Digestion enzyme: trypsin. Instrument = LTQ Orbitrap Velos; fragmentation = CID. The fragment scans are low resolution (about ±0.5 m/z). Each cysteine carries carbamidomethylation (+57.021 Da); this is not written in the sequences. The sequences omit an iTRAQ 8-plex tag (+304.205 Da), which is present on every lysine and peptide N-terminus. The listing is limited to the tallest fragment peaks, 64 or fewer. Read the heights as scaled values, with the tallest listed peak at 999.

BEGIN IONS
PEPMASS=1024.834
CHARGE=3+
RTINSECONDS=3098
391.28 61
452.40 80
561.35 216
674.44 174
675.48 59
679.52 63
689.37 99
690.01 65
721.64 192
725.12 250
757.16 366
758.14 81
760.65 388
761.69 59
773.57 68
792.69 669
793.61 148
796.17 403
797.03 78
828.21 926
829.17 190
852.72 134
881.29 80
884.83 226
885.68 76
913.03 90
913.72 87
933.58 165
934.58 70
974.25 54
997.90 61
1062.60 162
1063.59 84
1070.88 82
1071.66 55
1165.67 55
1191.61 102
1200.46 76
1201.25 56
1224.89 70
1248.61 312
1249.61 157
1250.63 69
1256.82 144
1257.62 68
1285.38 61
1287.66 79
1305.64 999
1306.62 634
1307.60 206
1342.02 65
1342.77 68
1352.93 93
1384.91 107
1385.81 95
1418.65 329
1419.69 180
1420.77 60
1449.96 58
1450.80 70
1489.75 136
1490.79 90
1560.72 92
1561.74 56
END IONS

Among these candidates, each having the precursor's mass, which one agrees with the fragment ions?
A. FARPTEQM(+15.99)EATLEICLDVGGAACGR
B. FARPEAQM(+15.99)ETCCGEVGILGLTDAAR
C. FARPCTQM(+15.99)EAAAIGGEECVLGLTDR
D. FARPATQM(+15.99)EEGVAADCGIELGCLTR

C: FARPCTQM(+15.99)EAAAIGGEECVLGLTDR. The matched b and y ions number 10 for A, 4 for B, 28 for C and 7 for D.

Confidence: almost certain
Peak assignments: y3 = 391.28; b1 = 452.40; y5 = 561.35; y6 = 674.44; y6 isotope = 675.48; b3 = 679.52; b9++ = 721.64; b10++ = 757.16; y7 = 773.57; b11++ = 792.69; b12++ = 828.21; y17++ = 881.29; b13++ = 884.83; b14++ = 913.03; y8 = 933.58; y8 isotope = 934.58; y9 = 1062.60; y9 isotope = 1063.59; b17++ = 1070.88; b7 = 1165.67; y10 = 1191.61; y11 = 1248.61; y11 isotope = 1249.61; b20++ = 1256.82; b21++ = 1285.38; y12-H2O = 1287.66; y12 = 1305.64; y12 isotope = 1306.62; y13 = 1418.65; y13 isotope = 1419.69; b24++ = 1449.96; y14 = 1489.75; y14 isotope = 1490.79; y15 = 1560.72; y15 isotope = 1561.74